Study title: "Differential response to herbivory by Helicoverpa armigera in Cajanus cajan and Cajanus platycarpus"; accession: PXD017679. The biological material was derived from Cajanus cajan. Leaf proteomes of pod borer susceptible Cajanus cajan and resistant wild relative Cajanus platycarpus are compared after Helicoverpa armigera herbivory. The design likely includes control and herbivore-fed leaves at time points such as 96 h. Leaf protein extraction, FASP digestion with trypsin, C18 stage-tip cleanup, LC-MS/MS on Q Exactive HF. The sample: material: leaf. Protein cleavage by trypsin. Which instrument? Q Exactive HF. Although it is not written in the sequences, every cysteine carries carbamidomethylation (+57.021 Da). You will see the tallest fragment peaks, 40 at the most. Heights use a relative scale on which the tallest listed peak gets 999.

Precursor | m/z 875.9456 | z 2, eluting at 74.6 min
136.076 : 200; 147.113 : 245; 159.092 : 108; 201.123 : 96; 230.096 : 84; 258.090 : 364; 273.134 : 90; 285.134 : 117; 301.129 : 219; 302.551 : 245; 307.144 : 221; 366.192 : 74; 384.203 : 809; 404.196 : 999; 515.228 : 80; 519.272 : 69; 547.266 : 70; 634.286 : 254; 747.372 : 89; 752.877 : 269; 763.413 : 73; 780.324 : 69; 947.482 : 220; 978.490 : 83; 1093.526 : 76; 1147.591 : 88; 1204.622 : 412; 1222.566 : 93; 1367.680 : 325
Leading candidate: VFHYGSISLITEPCK, probability 99%
Mods: only the fixed ones | Formula: C80H123N19O23S | Calculated mass: 1749.8760 Da | Precursor mass error: +0.4 ppm | Bond coverage: 9 of 14 | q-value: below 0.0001 | Source protein: fructokinase (KK1_005655, A0A151U157) | Residues: 187-201
Ions assigned:
ion	m/z
y1	147.11
y2	307.14
y3	404.20
y5	634.29
y6	747.37
y8	947.48
y11	1204.62
y12	1367.68
y13++	752.88
b3	384.20
b4	547.27
y4-H2O	515.23
b3-H2O	366.19
a4	519.27
SI internal	201.12
PC-CO internal	230.10
PC internal	258.09
HY-CO internal	273.13
FH internal	285.13
HY internal	301.13
immonium Y	136.08